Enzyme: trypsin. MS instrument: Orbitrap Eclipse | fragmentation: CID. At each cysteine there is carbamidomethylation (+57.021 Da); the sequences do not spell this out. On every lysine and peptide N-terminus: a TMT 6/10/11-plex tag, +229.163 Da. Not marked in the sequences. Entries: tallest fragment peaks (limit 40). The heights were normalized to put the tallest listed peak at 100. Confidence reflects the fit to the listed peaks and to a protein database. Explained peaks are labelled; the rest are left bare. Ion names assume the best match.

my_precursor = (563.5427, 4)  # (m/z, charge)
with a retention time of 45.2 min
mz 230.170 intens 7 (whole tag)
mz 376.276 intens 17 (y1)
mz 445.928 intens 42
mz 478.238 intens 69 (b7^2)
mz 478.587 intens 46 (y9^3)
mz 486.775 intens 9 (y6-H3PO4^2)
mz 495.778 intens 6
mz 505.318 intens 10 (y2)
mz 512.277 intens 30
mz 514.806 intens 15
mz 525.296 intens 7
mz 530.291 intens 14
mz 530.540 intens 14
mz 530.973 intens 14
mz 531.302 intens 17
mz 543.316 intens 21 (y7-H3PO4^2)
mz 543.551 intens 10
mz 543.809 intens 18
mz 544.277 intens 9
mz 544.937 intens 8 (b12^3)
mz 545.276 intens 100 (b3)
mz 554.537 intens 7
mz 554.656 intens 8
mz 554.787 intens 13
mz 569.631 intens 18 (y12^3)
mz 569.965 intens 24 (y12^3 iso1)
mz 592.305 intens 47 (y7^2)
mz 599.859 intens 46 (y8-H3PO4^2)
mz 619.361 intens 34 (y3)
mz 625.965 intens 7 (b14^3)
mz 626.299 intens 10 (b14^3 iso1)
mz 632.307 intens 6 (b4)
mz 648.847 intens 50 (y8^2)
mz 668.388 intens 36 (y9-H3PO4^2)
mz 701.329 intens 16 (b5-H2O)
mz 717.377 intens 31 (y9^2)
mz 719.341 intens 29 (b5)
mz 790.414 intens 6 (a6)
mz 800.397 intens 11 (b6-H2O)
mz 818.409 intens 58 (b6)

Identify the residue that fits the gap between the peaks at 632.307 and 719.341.
Gap: 87.034 | Match: serine (S) | Residue mass: 87.032

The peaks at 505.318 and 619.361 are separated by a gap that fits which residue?
The gap equals 114.043 and corresponds to asparagine (N), which has a residue mass of 114.043.

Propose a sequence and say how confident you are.
* AEDSSVHIIRNT[Phospho]NEK | 99%

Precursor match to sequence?
We calculate m/z 563.5426, so the error is +0.3 ppm.

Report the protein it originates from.
Gamma-tubulin complex component, putative (PF3D7_0933500, Q8I2I3), residues 235 to 249.

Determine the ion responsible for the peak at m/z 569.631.
m/z 569.631 is labelled y12^3, which refers to the last 12 residues (SSVHIIRNTNEK), charge 3+.